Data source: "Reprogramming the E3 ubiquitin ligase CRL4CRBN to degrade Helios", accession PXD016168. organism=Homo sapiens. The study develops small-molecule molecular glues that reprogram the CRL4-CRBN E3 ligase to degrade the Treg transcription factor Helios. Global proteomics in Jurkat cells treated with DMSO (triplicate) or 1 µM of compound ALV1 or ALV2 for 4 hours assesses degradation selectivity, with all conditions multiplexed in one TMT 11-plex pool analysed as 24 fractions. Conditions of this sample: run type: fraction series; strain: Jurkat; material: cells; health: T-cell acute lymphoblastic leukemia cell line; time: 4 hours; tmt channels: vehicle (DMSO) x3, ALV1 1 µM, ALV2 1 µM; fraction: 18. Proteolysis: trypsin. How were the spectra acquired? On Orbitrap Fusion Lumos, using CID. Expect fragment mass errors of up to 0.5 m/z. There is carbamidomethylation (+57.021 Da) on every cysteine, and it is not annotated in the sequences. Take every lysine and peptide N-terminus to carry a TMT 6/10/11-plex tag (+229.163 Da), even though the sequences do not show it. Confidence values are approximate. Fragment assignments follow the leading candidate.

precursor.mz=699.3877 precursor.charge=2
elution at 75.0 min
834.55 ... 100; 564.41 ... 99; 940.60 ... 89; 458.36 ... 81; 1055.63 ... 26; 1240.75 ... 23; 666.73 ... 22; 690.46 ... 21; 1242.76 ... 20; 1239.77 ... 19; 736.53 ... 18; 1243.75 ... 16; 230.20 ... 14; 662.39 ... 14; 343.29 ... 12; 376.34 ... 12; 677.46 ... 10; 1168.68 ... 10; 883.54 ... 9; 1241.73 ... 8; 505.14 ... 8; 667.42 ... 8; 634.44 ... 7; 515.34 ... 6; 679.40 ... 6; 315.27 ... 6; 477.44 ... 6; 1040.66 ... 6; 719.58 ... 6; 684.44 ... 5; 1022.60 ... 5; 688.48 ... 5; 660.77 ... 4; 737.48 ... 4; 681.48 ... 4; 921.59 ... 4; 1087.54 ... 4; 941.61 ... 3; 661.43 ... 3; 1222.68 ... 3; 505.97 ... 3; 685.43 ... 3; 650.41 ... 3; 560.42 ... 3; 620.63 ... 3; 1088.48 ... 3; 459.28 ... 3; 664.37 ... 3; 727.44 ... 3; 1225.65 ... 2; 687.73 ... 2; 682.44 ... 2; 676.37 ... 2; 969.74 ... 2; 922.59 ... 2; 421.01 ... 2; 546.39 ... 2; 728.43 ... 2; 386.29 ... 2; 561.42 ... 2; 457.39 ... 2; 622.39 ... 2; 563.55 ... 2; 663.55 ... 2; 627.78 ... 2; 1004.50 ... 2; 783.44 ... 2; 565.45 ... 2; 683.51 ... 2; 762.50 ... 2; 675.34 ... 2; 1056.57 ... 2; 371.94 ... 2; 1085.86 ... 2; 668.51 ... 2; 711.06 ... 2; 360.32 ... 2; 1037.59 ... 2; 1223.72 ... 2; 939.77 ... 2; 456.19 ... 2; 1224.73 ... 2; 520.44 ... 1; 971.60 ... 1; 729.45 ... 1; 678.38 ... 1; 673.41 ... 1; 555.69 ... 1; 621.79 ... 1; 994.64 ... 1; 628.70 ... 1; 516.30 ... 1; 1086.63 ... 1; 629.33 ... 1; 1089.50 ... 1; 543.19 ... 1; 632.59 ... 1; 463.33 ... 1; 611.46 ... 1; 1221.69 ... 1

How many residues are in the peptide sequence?
It has 9 residues.

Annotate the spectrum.
376.34,y1+ +K
477.44,y2+ +T
564.41,y3+ +S
679.40,y4+ +D
736.53,y5+ +G
883.54,y6+ +F
940.60,y7+ +G
1055.63,y8+ +D
343.29,b1+ +L
458.36,b2+ +D
515.34,b3+ +G
662.39,b4+ +F
834.55,b6+ +GD
921.59,b7+ +S
1022.60,b8+ +T
546.39,y3-H2O+
661.43,y4-H2O+
315.27,a1+
634.44,a4+
690.46,p-H2O++
516.30,b3+ isotope
565.45,y3+ isotope
663.55,b4+ isotope
737.48,y5+ isotope
941.61,y7+ isotope
1056.57,y8+ isotope

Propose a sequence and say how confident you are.
1) LDGFGDSTK, probability 0.99

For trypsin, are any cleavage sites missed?
None were missed.

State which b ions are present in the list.
b1, b2, b3, b4, b6, b7 and b8.

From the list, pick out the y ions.
y1, y2, y3, y4, y5, y6, y7 and y8.